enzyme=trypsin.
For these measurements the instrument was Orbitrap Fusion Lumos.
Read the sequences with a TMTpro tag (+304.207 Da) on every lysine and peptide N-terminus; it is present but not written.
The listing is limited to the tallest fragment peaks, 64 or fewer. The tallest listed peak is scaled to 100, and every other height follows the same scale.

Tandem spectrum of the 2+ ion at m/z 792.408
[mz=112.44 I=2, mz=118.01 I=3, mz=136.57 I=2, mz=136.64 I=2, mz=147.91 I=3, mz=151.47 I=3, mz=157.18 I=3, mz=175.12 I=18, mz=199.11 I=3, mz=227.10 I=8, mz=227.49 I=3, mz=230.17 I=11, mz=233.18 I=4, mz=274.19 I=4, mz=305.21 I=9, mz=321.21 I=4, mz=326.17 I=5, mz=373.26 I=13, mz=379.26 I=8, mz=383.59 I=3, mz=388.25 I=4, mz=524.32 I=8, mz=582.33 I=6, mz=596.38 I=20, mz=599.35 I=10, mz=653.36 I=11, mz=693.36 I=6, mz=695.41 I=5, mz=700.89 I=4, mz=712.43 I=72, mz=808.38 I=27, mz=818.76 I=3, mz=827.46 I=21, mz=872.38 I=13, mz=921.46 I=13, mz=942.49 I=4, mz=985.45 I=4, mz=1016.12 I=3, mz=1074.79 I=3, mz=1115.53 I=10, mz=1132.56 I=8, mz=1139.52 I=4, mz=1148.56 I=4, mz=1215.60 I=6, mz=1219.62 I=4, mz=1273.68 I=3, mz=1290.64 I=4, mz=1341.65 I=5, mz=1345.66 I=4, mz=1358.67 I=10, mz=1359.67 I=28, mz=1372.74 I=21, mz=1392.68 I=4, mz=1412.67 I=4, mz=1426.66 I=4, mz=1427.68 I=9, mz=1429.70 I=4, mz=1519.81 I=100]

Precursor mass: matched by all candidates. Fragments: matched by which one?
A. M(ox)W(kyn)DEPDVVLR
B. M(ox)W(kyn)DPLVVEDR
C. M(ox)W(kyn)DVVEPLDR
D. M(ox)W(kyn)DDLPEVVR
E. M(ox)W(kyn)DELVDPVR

D - M(ox)W(kyn)DDLPEVVR.

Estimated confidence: 90%
Peak identities:
175.12  y1
274.19  y2
305.21  intact tag
326.17  internal DLP
373.26  y3
582.33  y5-NH3
599.35  y5
693.36  b3-CH4SO
695.41  y6-NH3
712.43  y6
808.38  b4-CH4SO
827.46  y7
872.38  b4
921.46  b5-CH4SO
942.49  y8
985.45  b5
1115.53  y9-NH3
1132.56  y9